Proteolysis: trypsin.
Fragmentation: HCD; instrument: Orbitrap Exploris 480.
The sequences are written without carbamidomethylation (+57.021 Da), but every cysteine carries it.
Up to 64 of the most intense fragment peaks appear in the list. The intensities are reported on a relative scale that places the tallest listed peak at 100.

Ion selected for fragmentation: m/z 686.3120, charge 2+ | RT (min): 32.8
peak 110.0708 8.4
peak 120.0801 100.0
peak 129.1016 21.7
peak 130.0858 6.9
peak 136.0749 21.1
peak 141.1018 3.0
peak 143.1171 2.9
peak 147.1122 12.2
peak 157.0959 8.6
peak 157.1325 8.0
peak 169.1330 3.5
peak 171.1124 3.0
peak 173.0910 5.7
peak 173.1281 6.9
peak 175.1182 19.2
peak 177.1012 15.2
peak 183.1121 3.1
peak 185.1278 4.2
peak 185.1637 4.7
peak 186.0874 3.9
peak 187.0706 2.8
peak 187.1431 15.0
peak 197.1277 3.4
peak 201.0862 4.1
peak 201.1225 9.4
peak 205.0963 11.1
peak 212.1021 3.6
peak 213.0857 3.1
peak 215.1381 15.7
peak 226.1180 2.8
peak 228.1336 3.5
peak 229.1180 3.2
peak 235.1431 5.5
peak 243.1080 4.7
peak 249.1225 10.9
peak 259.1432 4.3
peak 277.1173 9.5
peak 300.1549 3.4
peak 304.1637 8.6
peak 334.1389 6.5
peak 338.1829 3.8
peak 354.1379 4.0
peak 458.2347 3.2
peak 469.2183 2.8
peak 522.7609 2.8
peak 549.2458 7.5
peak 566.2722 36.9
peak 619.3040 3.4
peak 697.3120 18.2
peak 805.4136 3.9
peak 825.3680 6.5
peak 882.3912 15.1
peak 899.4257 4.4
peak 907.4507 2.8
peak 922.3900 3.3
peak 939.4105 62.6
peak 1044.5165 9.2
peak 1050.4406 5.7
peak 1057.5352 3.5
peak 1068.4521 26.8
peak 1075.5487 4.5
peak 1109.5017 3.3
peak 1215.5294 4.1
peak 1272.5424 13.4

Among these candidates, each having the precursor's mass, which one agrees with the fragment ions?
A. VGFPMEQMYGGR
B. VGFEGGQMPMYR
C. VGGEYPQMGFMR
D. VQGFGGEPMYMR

Chosen: B (VGFEGGQMPMYR). Matches (b and y ions) = 6 for A, 13 for B, 4 for C and 5 for D.

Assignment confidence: near certain
Labelled peaks: 120.0801 F immonium, 129.1016 a2, 136.0749 Y immonium, 157.0959 b2, 175.1182 y1, 177.1012 internal GF-CO, 186.0874 internal GQ, 187.0706 internal EG, 205.0963 internal GF, 243.1080 internal GGQ, 249.1225 internal FE-CO, 277.1173 internal FE, 304.1637 b3, 334.1389 internal GFE, 338.1829 y2, 469.2183 y3, 549.2458 y4-NH3, 566.2722 y4, 697.3120 y5, 825.3680 y6, 882.3912 y7, 922.3900 y8-NH3, 939.4105 y8, 1050.4406 y9-H2O, 1068.4521 y9, 1215.5294 y10, 1272.5424 y11